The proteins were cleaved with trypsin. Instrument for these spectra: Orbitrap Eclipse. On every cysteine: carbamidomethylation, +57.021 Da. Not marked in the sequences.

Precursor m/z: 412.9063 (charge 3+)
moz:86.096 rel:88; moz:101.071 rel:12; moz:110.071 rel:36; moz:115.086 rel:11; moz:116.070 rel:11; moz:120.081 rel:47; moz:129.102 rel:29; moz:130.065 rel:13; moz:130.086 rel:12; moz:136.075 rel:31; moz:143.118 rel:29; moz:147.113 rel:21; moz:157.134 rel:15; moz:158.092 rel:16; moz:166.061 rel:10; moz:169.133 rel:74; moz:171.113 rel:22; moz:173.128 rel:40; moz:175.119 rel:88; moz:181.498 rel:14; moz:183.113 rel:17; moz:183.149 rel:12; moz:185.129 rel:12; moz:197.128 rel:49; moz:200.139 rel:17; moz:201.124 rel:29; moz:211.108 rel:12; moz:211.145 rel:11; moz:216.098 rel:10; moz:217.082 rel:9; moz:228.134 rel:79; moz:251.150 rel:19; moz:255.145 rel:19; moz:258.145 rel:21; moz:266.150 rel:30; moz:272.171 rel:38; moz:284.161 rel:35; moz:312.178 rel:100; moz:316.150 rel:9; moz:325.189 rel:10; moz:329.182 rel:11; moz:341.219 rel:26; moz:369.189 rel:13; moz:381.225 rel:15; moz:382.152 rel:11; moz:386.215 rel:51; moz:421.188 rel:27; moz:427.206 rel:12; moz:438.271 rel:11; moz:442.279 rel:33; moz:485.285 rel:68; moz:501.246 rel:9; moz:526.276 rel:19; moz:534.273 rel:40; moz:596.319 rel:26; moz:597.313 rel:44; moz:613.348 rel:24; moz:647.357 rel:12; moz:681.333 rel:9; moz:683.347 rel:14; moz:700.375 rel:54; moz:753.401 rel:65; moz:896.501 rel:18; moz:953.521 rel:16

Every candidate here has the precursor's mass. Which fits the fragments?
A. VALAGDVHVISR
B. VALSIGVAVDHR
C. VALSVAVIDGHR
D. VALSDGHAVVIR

B = VALSIGVAVDHR.

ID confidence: 0.99
Explained peaks:
m/z 312.18: y2
m/z 86.10: immonium L/I
m/z 175.12: y1
m/z 228.13: internal GVA
m/z 753.40: y7
m/z 597.31: y5
m/z 110.07: immonium H
m/z 143.12: a2
m/z 341.22: internal IGVA
m/z 171.11: b2
m/z 258.15: internal SIG
m/z 526.28: y4
m/z 158.09: y1-NH3
m/z 953.52: y9
m/z 427.21: y3